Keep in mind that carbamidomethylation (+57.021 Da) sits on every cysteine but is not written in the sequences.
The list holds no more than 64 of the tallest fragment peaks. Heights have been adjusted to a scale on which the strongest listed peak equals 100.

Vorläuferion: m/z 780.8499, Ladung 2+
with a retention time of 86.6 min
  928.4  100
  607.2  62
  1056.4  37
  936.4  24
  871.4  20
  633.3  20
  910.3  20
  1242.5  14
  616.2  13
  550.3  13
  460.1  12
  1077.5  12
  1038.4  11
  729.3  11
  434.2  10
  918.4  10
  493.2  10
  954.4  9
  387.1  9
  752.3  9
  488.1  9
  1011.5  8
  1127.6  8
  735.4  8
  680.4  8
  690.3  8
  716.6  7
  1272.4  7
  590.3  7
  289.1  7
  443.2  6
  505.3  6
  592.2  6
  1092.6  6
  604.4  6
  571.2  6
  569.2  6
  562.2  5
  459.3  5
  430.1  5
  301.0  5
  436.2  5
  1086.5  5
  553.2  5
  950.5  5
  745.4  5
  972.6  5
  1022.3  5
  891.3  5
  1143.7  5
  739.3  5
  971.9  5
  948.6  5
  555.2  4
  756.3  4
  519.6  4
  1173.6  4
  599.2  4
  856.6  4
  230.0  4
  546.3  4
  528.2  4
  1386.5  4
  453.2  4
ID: GFNDAQGTYGGGFNR, probability 99%
Modified residues: none
Calculated monoisotopic mass: 1559.6753 Da
Error: +6.4 ppm
Explained intensity: 66%
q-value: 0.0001
Identified fragments:
mz,ion
289.1,y(2)+
493.2,y(4)+
550.3,y(5)+
607.2,y(6)+
871.4,y(8)+
928.4,y(9)+
1056.4,y(10)+
1127.6,y(11)+
1242.5,y(12)+
434.2,b(4)+
505.3,b(5)+
633.3,b(6)+
690.3,b(7)+
954.4,b(9)+
1011.5,b(10)+
1272.4,b(13)+
1386.5,b(14)+
590.3,y(6)-NH3+
910.3,y(9)-H2O+
1038.4,y(10)-H2O+
301.0,b(3)-H2O+
488.1,b(5)-NH3+
616.2,b(6)-NH3+
936.4,b(9)-H2O+
752.3,y(14)++ or y(7)-H2O+

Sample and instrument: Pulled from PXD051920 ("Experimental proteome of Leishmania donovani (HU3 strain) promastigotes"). Sampled organism(s): Leishmania donovani. Recorded for this sample: strain: HU3; material: promastigote cells; time: mid-logarithmic growth phase; medium: RPMI with 10% fetal bovine serum and hemin. Digestion enzyme: trypsin. Mass spectrometer used: LTQ Orbitrap Velos. Fragment masses are of low resolution, good to about 0.5 m/z.